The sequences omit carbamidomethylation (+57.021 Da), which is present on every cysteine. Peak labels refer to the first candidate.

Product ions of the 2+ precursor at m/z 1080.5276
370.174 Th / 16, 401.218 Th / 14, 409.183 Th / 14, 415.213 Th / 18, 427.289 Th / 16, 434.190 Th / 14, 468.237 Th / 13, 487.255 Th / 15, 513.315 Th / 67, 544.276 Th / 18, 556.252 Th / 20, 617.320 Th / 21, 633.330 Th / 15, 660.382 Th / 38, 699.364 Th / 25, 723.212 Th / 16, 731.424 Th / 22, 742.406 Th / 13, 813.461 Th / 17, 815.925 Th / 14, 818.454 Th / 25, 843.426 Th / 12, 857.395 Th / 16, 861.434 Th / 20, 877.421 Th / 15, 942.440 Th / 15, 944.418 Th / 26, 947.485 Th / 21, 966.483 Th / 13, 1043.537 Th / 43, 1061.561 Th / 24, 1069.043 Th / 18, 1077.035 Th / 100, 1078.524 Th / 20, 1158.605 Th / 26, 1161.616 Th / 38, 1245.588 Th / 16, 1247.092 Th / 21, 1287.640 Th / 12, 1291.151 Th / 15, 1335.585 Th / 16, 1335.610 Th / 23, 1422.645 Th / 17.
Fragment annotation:
* 409.18 = y_3 +SM[Oxidation]R
* 556.25 = y_4 +F
* 857.40 = y_7 +TAE
* 944.42 = y_8 +S
* 966.48 = y_16 2+
* 699.36 = b_6
* 843.43 = y_14-H2O 2+
Interpretation: DIVEELLQYLSTAEFSM[Oxidation]R (fairly high)
Explained intensity: 13%
Cleavages seen: 6 of 17
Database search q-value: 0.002
Precursor neutral mass: 2159.041 Da
Residues the ladder does not order: D1-I2, V3-L6, L7-L10, T12-E14, S16-R18

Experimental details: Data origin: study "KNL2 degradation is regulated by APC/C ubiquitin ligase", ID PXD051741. In terms of species, the sample is from Arabidopsis thaliana. Recorded for this sample: extract: IgG bead affinity purification, in-gel tryptic digest. The proteins had been digested by trypsin. The mass spectrometer used for acquisition was maXis.